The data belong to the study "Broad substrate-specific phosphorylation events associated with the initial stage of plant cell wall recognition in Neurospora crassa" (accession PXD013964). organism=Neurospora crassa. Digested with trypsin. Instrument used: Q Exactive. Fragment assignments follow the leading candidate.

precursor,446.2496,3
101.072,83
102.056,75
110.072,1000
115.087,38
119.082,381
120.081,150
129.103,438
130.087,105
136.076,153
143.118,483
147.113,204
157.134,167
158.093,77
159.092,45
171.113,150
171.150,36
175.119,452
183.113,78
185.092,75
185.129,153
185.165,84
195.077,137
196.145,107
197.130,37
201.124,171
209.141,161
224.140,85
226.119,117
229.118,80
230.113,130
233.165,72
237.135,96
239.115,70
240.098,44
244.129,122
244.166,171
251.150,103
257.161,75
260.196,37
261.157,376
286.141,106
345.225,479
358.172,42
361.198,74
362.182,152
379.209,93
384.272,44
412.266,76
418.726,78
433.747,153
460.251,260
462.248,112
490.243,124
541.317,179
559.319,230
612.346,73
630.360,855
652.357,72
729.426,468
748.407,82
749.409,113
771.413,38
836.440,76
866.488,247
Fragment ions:
y1 +R	175.119
y3 +AV	345.225
y4 +D	460.251
y5 +V	559.319
y6 +A	630.360
y7 +V	729.426
y8 +H	866.488
y8++	433.747
b2 +TQ	230.113
b3 +Q	358.172
y1-NH3	158.093
y2-NH3	257.161
y5-H2O	541.317
y6-H2O	612.346
internal-VA-CO	143.118
internal-VA	171.113
internal-HV-CO	209.141
internal-HV	237.135
internal-LH	251.150
internal-AVD	286.141
internal-QLH	379.209
immonium Q	101.072
immonium H	110.072
Sequences that fit:
- TQQLHVAVDAVR, 99%
Elemental formula: C57H97N19O18
Cleavages seen: 9 of 11
Protein: MICOS complex subunit mic60 (mic60, Q7SFD8)
Location: 496-507
Taxon: Neurospora crassa
Measured neutral mass: 1335.727 Da